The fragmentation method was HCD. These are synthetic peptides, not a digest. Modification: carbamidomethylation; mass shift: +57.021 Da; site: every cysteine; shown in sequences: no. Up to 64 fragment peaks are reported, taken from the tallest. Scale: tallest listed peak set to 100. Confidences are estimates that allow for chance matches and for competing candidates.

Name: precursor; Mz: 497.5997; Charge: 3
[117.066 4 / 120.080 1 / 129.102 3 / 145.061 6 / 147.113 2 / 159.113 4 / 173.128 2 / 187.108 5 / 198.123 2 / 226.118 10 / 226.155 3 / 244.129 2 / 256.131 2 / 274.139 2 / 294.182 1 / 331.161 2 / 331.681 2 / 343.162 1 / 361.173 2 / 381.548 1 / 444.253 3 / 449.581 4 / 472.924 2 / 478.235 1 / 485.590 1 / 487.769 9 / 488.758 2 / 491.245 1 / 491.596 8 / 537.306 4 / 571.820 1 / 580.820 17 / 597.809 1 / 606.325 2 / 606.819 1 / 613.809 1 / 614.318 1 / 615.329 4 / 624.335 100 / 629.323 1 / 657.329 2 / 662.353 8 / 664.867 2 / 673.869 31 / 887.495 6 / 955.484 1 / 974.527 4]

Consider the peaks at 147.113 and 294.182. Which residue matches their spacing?
That is a gap of 147.069, so it matches phenylalanine (F) (residue mass 147.068).

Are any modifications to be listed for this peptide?
None.

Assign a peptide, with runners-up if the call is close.
GSVSSVSPKPPSSFK
How sure: confident
Close rivals: none

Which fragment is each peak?
117.066 -> a2; 120.080 -> imm(F); 129.102 -> y1-H2O; 145.061 -> b2; 147.113 -> y1; 159.113 -> internal-SV-CO; 187.108 -> internal-SV; 226.118 -> b3-H2O; 226.155 -> internal-PK; 244.129 -> b3; 256.131 -> internal-SVS-H2O; 274.139 -> internal-SVS; 294.182 -> y2; 331.161 -> b4; 331.681 -> y6^2; 361.173 -> internal-SVSS; 444.253 -> y8^2; 449.581 -> y13^3; 487.769 -> y9^2; 491.596 -> precursor-H2O^3; 537.306 -> y10^2; 571.820 -> y11-H2O^2; 580.820 -> y11^2; 615.329 -> y12-H2O^2; 624.335 -> y12^2; 662.353 -> y6; 664.867 -> y13-H2O^2; 673.869 -> y13^2; 887.495 -> y8; 974.527 -> y9